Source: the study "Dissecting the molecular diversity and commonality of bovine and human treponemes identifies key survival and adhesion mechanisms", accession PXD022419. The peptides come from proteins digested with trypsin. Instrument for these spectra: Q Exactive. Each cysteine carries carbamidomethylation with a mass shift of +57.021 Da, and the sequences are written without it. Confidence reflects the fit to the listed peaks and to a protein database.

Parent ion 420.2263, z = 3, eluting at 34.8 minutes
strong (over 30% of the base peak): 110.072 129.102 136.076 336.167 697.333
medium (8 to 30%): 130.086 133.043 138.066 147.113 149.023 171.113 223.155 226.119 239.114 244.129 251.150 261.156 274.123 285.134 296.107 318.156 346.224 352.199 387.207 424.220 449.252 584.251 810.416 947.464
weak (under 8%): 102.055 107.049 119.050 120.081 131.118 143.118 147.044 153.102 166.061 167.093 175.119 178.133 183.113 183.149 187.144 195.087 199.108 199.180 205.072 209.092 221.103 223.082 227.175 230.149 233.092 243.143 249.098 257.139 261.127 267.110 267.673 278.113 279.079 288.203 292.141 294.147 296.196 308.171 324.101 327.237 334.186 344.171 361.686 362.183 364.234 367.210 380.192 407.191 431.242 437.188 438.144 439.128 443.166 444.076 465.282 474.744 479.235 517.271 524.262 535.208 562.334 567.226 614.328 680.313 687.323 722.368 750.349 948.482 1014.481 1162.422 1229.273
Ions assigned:
  147.113 y1+ +K
  261.156 y2+ +N
  424.220 y3+ +Y
  584.251 y4+ +C
  697.333 y5+ +I
  810.416 y6+ +I
  449.252 b4+
  562.334 b5+ +I
  129.102 y1-H2O+
  130.086 y1-NH3+
  243.143 y2-H2O+
  244.129 y2-NH3+
  407.191 y3-NH3+
  567.226 y4-NH3+
  680.313 y5-NH3+
  431.242 b4-H2O+
  183.149 a2+
  171.113 int(PT-CO)
  199.108 int(PT)
  199.180 int(II-CO)
  221.103 int(TH-H2O)
  223.155 int(HI-CO)
  227.175 int(II)
  239.114 int(TH)
  251.150 int(HI)
  274.123 int(IC)
  278.113 int(YN)
  296.107 int(CY-CO)
  318.156 int(PTH-H2O)
  324.101 int(CY)
  334.186 int(THI-H2O)
  336.167 int(PTH)
  352.199 int(THI)
  364.234 int(HII)
  387.207 int(IIC)
  437.188 int(ICY)
  438.144 int(CYN)
  465.282 int(THII)
  524.262 int(HIIC)
  722.368 int(PTHIIC)
  110.072 imm. H
  133.043 imm. C(cam)
  136.076 imm. Y
Assignment: IPTHIICYNK - 0.99
Calculated monoisotopic mass: 1257.6540 Da
Precursor mass error: +2.5 ppm
Matched intensity: 73%
Cleavages seen: 6 of 9
Order not fixed by the main ion series: I1-H4